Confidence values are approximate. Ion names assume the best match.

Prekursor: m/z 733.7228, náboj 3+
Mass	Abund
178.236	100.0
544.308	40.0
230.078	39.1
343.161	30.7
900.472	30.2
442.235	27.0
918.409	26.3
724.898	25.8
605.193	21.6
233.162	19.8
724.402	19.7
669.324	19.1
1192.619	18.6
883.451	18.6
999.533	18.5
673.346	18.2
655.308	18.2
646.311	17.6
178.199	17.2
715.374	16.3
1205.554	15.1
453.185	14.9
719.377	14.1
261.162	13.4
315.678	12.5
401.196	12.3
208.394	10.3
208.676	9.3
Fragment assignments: 544.308 (y5), 673.346 (y6 +E), 900.472 (y8 +QV), 999.533 (y9 +V), 230.078 (b2 +DN), 343.161 (b3 +I), 442.235 (b4 +V), 883.451 (y8-NH3), 724.402 (b7-NH3)
Peptide call: DNIVIVSSESGVVQVEPSNVK
Confidence in the match: 90%
Could also be: n/a
Modified residues: none | Molecular formula: C94H159N25O35 | Cleavages seen: 7 of 20

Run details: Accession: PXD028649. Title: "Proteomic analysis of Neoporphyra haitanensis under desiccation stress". Derived from Pyropia haitanensis. Sample details: material: thalli; treatment: desiccation to 5% relative water content. The peptides come from proteins digested with trypsin. Mass spectrometer: Orbitrap Fusion Lumos. Fragmentation method: HCD.